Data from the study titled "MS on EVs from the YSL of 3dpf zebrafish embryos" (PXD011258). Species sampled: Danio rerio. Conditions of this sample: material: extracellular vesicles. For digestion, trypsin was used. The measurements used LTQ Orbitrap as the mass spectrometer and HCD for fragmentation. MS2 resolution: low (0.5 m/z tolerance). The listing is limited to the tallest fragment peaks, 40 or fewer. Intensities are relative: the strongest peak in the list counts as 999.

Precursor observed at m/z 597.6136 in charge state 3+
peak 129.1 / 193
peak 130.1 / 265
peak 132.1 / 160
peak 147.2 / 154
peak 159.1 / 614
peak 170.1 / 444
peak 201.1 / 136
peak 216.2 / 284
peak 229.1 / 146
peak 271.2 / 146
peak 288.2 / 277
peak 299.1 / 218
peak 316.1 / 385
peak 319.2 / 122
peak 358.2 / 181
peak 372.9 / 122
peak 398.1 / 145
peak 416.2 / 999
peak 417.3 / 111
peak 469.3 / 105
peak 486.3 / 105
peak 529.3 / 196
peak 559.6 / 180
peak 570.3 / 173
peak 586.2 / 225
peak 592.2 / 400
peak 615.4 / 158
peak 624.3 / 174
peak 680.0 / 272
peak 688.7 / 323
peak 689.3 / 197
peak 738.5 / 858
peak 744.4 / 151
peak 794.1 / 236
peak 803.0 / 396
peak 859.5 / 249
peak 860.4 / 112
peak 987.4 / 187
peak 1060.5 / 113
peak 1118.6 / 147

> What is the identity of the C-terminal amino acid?
Lysine, K.

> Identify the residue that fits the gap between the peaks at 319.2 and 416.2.
Gap 97.0: proline (P), residue mass 97.1.

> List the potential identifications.
WEVEEMQDSKLPGDK
Chance of being right: 0.99

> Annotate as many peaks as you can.
416.2	y4
738.5	y13^2+
159.1	Imm-W
803.0	y14^2+
316.1	b2
688.7	y12^2+ or b11^2+
288.2	a2
130.1	y1-NH3
859.5	y8
529.3	y5
129.1	y1-H2O
987.4	y9
559.6	y10^2+
624.3	y11^2+
615.4	y11-H2O^2+
147.2	y1
744.4	y7
1118.6	y10
398.1	y4-H2O or b3-NH3
319.2	y3
372.9	y7^2+
860.4	y8 iso1
417.3	y4 iso1